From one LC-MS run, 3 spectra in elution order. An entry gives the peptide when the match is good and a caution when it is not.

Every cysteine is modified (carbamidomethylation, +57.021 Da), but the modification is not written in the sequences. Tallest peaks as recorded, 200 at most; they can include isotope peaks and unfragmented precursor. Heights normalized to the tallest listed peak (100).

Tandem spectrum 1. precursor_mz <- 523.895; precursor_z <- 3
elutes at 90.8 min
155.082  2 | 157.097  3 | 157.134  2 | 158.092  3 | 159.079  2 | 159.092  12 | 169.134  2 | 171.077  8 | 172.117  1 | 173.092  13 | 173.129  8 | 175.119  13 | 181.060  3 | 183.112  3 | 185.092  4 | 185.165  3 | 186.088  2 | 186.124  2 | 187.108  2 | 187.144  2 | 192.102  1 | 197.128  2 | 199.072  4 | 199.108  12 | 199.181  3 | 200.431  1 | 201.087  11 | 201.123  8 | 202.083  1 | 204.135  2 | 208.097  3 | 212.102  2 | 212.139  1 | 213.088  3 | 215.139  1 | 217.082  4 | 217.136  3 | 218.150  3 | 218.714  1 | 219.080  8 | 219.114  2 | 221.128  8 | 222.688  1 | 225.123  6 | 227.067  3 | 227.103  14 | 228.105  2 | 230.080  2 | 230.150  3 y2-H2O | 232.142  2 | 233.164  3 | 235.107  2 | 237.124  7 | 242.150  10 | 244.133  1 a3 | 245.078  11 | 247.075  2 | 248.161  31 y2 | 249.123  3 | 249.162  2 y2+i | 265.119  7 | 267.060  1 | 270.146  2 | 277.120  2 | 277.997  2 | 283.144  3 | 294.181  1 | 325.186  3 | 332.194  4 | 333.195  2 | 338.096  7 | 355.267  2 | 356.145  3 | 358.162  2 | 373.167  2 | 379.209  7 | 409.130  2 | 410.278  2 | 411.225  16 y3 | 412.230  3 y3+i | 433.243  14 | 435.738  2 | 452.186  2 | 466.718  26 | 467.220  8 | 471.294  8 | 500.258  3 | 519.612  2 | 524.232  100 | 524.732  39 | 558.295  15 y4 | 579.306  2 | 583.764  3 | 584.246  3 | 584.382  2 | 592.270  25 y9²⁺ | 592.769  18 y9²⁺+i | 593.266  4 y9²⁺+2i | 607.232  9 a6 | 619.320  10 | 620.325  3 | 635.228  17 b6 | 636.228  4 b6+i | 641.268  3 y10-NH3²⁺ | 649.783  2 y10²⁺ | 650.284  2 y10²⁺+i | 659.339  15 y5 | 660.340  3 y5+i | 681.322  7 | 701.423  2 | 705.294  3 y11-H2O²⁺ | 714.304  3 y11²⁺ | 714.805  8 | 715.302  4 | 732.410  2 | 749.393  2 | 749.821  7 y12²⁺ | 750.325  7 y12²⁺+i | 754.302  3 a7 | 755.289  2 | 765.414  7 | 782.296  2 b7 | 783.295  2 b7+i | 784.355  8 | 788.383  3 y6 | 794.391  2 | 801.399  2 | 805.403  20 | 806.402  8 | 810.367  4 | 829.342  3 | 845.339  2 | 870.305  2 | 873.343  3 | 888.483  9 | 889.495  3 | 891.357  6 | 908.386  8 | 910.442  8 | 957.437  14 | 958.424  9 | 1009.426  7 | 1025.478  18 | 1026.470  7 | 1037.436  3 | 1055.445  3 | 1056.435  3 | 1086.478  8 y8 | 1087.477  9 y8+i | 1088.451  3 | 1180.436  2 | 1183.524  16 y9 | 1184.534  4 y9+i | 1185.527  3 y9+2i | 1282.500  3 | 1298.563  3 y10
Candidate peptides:
  AAEDPEFETFYTK plus a sodium ion in place of a proton (+21.982 Da), site not determined	90%

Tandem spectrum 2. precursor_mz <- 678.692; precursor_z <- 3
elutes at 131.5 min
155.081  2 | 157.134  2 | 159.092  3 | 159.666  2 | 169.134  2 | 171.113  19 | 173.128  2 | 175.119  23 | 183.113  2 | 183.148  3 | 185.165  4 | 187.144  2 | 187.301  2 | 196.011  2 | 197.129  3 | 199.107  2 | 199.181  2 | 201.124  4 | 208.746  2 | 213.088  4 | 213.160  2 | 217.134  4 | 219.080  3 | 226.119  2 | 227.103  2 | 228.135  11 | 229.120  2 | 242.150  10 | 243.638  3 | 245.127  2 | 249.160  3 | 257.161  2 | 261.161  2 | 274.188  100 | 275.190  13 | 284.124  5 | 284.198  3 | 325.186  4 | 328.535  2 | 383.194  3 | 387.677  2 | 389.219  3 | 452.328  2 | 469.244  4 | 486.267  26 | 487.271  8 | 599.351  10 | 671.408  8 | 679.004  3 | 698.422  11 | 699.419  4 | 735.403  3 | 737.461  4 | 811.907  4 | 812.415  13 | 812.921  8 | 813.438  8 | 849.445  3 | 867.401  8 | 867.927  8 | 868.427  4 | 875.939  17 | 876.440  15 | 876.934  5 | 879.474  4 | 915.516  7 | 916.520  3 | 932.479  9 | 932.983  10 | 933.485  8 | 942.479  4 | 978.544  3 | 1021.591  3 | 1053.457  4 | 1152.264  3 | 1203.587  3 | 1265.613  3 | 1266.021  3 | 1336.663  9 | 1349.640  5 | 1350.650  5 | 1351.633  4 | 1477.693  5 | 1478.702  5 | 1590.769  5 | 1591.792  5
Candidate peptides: none found

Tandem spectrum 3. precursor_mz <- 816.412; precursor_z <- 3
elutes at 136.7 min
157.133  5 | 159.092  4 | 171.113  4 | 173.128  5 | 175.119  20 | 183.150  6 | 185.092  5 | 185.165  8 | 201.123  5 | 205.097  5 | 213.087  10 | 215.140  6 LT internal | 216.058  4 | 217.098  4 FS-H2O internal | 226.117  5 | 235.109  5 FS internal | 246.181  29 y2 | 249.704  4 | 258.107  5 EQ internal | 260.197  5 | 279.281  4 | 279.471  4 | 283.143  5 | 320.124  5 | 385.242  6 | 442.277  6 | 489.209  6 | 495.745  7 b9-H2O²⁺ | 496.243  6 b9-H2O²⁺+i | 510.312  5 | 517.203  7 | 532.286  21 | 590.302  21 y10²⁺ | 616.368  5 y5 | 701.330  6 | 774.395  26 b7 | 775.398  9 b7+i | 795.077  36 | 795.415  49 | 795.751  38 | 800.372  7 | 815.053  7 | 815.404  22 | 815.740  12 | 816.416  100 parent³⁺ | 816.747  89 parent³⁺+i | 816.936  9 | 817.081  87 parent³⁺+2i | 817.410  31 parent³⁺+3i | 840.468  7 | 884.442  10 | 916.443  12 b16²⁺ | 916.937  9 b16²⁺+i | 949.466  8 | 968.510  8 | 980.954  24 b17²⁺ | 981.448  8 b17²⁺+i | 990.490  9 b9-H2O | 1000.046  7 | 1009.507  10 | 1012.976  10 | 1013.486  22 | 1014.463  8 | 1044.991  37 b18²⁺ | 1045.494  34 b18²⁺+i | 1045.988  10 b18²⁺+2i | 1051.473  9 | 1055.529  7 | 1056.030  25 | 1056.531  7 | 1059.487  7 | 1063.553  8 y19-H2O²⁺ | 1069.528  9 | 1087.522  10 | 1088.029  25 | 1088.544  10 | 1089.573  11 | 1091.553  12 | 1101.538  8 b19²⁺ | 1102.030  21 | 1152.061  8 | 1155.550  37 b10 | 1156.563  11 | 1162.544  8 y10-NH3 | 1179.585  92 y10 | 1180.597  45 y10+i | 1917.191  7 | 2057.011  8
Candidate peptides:
  M[Oxidation]RLTQGAFSFLPDLTDEQIVK, carrying a sodium ion in place of a proton (+21.982 Da) at an undetermined site	40%

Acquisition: Digestion of the proteins employed trypsin. How were the spectra acquired? On Q Exactive, using HCD.